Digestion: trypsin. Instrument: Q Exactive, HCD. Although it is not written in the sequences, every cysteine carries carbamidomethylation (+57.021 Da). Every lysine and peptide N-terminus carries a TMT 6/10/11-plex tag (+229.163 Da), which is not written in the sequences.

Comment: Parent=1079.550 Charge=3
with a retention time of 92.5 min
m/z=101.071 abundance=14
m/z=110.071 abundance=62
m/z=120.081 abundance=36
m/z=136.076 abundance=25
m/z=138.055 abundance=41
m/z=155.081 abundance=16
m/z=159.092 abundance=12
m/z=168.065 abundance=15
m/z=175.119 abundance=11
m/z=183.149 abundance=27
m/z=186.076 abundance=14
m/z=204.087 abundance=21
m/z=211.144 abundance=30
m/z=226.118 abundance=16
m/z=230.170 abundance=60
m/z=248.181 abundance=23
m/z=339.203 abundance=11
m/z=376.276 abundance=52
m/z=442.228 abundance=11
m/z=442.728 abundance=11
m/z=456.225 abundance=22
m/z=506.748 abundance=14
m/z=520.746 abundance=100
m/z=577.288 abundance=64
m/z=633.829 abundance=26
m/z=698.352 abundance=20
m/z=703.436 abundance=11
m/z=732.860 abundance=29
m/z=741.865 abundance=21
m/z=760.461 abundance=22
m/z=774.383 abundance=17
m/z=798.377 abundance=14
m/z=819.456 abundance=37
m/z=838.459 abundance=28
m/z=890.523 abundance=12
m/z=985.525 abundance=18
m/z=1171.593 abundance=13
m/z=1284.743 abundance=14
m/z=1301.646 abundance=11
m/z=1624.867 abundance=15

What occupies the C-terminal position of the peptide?
Lysine, written K.

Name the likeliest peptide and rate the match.
ETGQEHELIESMPLLEWFANNYK [99%]

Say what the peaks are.
101.071 [Imm-Q], 110.071 [Imm-H], 120.081 [Imm-F], 136.076 [Imm-Y], 159.092 [Imm-W], 183.149 [PL-CO internal], 211.144 [PL internal], 230.170 [intact tag], 376.276 [y1], 456.225 [b6^2], 520.746 [b7^2], 577.288 [b8^2], 633.829 [b9^2], 698.352 [b10^2], 732.860 [b11-H2O^2], 741.865 [b11^2], 774.383 [b5], 798.377 [b12-H2O^2], 838.459 [y5], 985.525 [y6]

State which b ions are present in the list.
b5, b6, b7, b8, b9, b10 and b11.